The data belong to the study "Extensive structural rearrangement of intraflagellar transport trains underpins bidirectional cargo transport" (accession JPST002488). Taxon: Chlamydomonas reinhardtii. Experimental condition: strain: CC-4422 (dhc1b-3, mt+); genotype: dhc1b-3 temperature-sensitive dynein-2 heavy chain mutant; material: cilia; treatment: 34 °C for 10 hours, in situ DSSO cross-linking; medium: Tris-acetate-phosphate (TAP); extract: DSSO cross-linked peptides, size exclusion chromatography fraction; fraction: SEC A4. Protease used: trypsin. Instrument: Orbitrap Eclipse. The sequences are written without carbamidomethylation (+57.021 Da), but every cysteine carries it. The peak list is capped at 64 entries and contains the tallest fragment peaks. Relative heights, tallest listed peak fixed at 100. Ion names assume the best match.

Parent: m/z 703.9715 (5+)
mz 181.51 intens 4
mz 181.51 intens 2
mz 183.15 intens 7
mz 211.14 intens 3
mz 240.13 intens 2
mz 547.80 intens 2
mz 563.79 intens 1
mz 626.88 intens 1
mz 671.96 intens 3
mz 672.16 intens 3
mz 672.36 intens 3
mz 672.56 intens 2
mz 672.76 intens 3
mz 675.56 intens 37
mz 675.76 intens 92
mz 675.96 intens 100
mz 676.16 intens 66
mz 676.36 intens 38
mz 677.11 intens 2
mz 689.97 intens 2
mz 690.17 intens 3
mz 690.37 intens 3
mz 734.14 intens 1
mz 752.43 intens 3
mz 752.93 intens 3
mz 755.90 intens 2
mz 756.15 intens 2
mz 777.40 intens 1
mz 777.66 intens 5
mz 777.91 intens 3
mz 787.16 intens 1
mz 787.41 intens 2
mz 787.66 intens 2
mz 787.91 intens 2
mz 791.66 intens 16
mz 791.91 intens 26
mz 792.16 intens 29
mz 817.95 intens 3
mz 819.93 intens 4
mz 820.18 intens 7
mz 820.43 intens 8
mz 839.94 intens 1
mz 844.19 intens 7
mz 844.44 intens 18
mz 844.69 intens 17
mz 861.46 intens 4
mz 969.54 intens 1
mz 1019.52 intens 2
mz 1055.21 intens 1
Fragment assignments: 626.88 y12++; 752.43 y15++; 817.95 y16++; 861.46 y17++; 1055.21 y31+++; 675.56 y33^5; 240.13 b3; 791.91 b16-H2O++; 820.43 b17-H2O++; 675.76 y33^5 isotope; 675.96 y33^5 2nd isotope; 676.16 y33^5 3rd isotope; 752.93 y15++ isotope
Best match: AAPLGSSLDLDRASVFGHSMGGHGALVVGLRNPTR
Reliability: low, 60%
Neutral mass: 3514.821 Da